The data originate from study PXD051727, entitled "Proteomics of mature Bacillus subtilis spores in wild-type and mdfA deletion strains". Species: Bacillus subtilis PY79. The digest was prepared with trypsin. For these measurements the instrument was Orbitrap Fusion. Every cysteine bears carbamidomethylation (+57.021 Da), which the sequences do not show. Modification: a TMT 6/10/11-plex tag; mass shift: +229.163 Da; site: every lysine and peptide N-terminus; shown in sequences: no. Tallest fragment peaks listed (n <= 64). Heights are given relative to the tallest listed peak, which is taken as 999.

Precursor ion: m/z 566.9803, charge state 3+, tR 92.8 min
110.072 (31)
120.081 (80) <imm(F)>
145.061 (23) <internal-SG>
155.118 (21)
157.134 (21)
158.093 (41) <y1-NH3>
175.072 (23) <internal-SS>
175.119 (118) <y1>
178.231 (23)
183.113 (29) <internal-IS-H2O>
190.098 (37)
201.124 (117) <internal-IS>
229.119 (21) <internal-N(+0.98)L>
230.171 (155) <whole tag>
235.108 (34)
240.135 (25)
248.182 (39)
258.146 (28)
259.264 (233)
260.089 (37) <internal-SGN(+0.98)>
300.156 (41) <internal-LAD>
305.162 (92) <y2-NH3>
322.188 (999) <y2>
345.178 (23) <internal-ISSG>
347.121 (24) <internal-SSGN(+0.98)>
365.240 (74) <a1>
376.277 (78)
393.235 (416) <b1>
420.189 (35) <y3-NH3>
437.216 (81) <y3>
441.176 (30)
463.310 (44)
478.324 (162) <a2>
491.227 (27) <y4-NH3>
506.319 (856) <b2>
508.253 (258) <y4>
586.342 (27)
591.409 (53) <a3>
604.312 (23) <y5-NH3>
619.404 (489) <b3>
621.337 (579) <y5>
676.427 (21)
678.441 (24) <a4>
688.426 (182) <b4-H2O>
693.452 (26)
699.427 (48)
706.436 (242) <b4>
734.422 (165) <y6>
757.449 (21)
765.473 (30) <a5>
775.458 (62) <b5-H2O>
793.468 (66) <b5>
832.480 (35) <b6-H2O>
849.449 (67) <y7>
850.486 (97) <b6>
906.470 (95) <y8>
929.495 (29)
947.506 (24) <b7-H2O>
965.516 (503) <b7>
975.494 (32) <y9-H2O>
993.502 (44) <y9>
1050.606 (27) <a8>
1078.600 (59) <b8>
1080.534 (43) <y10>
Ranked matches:
  YIISSGN(+0.98)LLADFR (high)
Elemental formula: C75[13C]4H124N17[15N]O23; Calculated monoisotopic mass: 1697.9191 Da; Intensity explained: 89%; Cleavages seen: 12 of 12; Source protein: Uncharacterized protein YjqC (yjqC, O34423); Protein positions: 132-144; Organism: Bacillus subtilis